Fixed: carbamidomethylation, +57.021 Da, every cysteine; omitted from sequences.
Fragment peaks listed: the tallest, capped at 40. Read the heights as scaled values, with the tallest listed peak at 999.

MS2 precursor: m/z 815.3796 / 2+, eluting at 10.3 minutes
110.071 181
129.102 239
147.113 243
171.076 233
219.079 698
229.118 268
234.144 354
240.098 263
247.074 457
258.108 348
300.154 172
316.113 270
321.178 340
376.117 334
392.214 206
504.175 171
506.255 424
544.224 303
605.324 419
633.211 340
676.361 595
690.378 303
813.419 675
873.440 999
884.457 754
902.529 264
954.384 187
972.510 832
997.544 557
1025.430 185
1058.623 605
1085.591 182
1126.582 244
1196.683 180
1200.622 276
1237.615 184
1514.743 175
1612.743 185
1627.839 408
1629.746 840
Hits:
  DMEQELAHAVNASSK	firm
Elemental formula: C66H108N20O26S
Calculated monoisotopic mass: 1628.7464 Da
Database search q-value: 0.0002
Neutral mass: 1628.745 Da
Order not fixed by the main ion series: D1-M2
Peak assignments:
110.07: imm H
129.10: y1-H2O
147.11: y1
219.08: a2
234.14: y2
240.10: int(EQ-H2O)
247.07: b2
258.11: int(EQ)
321.18: y3
376.12: b3
392.21: y4
504.18: b4
506.26: y5
605.32: y6
633.21: b5
676.36: y7
813.42: y8
884.46: y9
997.54: y10
1025.43: b9
1126.58: y11
1237.62: y12-NH3
1629.75: parent

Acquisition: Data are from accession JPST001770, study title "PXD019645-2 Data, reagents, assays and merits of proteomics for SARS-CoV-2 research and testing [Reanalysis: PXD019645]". Cleaved with trypsin. The mass spectrometer was Orbitrap Fusion Lumos.